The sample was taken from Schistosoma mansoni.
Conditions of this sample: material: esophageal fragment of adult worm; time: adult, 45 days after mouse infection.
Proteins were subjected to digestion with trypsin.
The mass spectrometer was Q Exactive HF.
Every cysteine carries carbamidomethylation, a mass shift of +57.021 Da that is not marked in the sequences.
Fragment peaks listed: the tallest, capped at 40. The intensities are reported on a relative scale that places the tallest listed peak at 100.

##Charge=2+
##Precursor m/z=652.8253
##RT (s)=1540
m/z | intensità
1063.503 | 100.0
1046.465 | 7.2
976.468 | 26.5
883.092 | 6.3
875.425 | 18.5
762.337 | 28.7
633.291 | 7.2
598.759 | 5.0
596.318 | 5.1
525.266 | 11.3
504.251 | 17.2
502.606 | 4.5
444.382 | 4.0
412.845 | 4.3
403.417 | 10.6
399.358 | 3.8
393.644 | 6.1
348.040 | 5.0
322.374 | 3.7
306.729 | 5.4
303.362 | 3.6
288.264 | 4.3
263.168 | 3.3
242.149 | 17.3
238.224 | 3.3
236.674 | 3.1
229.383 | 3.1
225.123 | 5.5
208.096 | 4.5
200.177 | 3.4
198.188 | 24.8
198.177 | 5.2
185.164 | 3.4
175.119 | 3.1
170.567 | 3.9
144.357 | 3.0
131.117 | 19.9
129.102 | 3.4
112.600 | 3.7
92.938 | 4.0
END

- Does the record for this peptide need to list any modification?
  No, nothing to report.

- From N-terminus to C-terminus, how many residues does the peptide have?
  Residues: 11.

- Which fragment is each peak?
  m/z 175.119: y1
m/z 504.251: y4
m/z 633.291: y5
m/z 762.337: y6
m/z 875.425: y7
m/z 976.468: y8
m/z 1063.503: y9
m/z 242.149: b2
m/z 1046.465: y9-NH3
m/z 225.123: b2-NH3

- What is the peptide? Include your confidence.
  LQSTIEETNNR, 0.99

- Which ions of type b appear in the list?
  b2.

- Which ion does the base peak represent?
  m/z 1063.503 is labelled y9, which refers to the last 9 residues (STIEETNNR), charge 1+.